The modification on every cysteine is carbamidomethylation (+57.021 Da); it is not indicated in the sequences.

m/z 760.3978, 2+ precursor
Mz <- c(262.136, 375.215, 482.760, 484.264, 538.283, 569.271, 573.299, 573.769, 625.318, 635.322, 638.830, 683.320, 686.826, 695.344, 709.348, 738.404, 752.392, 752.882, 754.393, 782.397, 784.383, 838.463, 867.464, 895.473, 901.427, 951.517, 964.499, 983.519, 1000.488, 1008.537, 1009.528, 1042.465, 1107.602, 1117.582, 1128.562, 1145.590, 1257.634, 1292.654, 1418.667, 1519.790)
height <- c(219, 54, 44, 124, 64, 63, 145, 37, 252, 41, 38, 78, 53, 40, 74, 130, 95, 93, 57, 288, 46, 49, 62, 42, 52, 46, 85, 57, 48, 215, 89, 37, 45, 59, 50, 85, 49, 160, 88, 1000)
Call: LNFHGNVISYIDK - 99%
Formula: C70H106N18O20
Error: -1.3 ppm
Intensity explained: 69%
Bond coverage: 9 of 12
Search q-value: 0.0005
Source protein: Leucine rich repeat containing 37A (Lrrc37a, B1AWG4)
Peptide ends: one end was not made by the enzyme
Marked peaks:
  262.136 y2
  482.760 b9-H2O^2+
  538.283 y4
  573.299 b10^2+
  625.318 y5
  683.320 b6
  695.344 y12-NH3^2+
  738.404 y6
  782.397 b7
  895.473 b8
  951.517 y8
  964.499 b9-H2O
  1008.537 y9
  1117.582 a10
  1128.562 b10-NH3
  1145.590 b10
  1292.654 y11
  1519.790 precursor

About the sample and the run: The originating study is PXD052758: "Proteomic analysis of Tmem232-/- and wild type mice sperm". The sample derives from Mus musculus. Recorded for this sample: material: sperm from caudal epididymis; time: 8 weeks old; multiplexed genotypes: Tmem232 knockout and wild type. Proteins were subjected to digestion with trypsin. The mass spectrometer was timsTOF Pro. Fragment peaks have been charge-reduced to 1+ wherever their charge could be determined.